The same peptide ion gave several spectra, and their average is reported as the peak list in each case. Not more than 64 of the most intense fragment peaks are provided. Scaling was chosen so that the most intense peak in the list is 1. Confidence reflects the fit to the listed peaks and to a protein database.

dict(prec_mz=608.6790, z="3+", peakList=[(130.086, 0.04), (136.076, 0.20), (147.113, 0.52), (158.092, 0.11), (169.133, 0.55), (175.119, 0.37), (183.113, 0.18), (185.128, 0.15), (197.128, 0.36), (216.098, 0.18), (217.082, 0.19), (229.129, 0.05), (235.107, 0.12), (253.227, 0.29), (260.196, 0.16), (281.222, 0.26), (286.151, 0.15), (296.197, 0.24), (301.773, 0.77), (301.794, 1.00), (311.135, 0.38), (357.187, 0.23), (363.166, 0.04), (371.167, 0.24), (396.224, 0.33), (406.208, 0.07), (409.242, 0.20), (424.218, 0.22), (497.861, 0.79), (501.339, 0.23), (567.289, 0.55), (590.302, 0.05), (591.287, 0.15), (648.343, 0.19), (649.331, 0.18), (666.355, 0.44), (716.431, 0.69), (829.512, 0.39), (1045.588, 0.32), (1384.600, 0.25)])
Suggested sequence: QNGAPVVLSEISQIQLK - 0.50 / QNGAPVVLSELSQIQLK - 0.50
Matched peaks, taking the likeliest candidate: 147.11 = y1 | 260.20 = y2 | 501.34 = y4 | 716.43 = y6 | 829.51 = y7 | 1045.59 = y9 | 371.17 = b4 | 567.29 = b6 | 666.36 = b7 | 130.09 = y1-NH3 | 648.34 = b7-H2O | 649.33 = b7-NH3 | 296.20 = internal PVV

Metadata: Species sampled: Escherichia coli. These are HCD spectra.